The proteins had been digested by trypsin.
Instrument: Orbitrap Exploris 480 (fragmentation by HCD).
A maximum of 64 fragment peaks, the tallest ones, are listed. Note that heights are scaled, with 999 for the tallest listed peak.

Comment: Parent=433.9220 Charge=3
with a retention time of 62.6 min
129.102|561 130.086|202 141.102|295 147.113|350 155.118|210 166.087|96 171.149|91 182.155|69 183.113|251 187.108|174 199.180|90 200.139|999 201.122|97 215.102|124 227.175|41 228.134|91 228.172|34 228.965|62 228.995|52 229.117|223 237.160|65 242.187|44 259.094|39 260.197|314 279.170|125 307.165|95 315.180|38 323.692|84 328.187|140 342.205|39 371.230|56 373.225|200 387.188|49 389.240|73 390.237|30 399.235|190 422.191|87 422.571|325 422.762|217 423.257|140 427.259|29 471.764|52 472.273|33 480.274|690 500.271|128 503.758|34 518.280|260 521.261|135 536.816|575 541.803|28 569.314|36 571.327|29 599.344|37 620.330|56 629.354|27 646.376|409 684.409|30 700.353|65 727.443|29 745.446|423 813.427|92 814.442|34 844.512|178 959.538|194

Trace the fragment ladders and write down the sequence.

For the precursor at m/z 433.9220 in charge state 3+, the neutral mass is 1298.744 Da.

Beginning at water plus a proton (19.018), read the y ions from the C-terminus:
y1 147.113: +128.095 = K
y2 260.197: +113.084 = L/I
y3 389.240: +129.043 = E
y4 518.280: +129.040 = E
y5 646.376: +128.096 = K
y6 745.446: +99.070 = V
y7 844.512: +99.066 = V
y8 959.538: +115.026 = D
From the final y ion to the full peptide (MH+): 340.21 = an unassigned stretch

Result: [340.21]DVVKEELK, incomplete where a mass is shown. Mass does not tell L from I, so L stands for either.

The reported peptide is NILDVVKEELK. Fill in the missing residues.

340.21 Da is NIL, whose residues add up to 340.211.
Its calculated mass is 1298.745 Da, and the precursor gives 1298.744.

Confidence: 99%
Annotation: 129.102 [y1-H2O]; 130.086 [y1-NH3]; 147.113 [y1]; 187.108 [internal DV-CO]; 199.180 [internal IL-CO]; 200.139 [a2]; 201.122 [internal LD-CO]; 215.102 [internal DV]; 227.175 [internal IL]; 228.134 [b2]; 228.172 [internal VK]; 229.117 [internal LD]; 242.187 [y2-H2O]; 259.094 [internal EE]; 260.197 [y2]; 315.180 [y5-NH3^2]; 323.692 [y5^2]; 328.187 [internal LDV]; 371.230 [y3-H2O]; 373.225 [y6^2]; 387.188 [internal KEE]; 389.240 [y3]; 422.762 [y7^2]; 427.259 [internal LDVV]; 471.764 [y8-NH3^2]; 480.274 [y8^2]; 500.271 [y4-H2O]; 518.280 [y4]; 536.816 [y9^2]; 629.354 [y5-NH3]; 646.376 [y5]; 745.446 [y6]; 844.512 [y7]; 959.538 [y8]